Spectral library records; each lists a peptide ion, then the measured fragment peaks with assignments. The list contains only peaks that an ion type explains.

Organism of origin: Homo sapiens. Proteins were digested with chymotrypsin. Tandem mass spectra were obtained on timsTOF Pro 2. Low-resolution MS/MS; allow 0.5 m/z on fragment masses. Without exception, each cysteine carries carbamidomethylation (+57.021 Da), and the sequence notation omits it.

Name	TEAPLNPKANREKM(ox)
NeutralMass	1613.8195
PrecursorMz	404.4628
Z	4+
438.93 (561) "y11+++"
486.28 (175) "y8-H2O++"
495.29 (1000) "y8++"
552.31 (368) "y9++"
608.85 (205) "y10++"
657.37 (547) "y11++"
725.44 (209) "b13++"
764.39 (736) "y6"
765.39 (398) "y6 13C"
989.51 (446) "y8"
Est. probability: 99%

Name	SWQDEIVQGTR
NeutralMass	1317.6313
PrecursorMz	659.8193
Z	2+
246.16 (295) "a2"
274.15 (302) "b2"
333.22 (187) "y3"
402.21 (238) "b3"
444.25 (96) "y4-NH3"
461.27 (471) "y4"
462.27 (129) "y4 13C"
514.29 (231) "y9-H2O++"
517.23 (166) "b4"
523.29 (373) "y9++"
560.34 (876) "y5"
561.34 (169) "y5 13C"
618.27 (81) "a5"
628.25 (65) "b5-H2O"
646.27 (248) "b5"
650.84 (70) "parent-H2O++"
673.42 (542) "y6"
674.42 (182) "y6 13C"
731.34 (57) "a6"
759.34 (127) "b6"
802.45 (402) "y7"
803.46 (138) "y7 13C"
858.40 (59) "b7"
917.47 (1000) "y8"
918.47 (501) "y8 13C"
1028.50 (195) "y9-NH3"
1029.49 (90) "y9-NH3 13C"
1045.52 (878) "y9"
1046.52 (367) "y9 13C"
Est. probability: 99%

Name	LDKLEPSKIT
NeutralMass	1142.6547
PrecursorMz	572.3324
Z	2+
357.25 (213) "b3"
452.31 (194) "b4-H2O"
456.29 (414) "b8++"
458.31 (502) "y8++"
470.32 (451) "b4"
471.33 (182) "b4 13C"
512.83 (583) "b9++"
528.28 (175) "y5-NH3"
545.35 (966) "y5"
546.36 (282) "y5 13C"
563.36 (193) "parent-H2O++"
599.36 (1000) "b5"
600.36 (335) "b5 13C"
656.38 (228) "y6-H2O"
674.39 (508) "y6"
783.43 (342) "b7"
787.47 (379) "y7"
788.47 (246) "y7 13C"
911.52 (606) "b8"
912.52 (274) "b8 13C"
Est. probability: 99%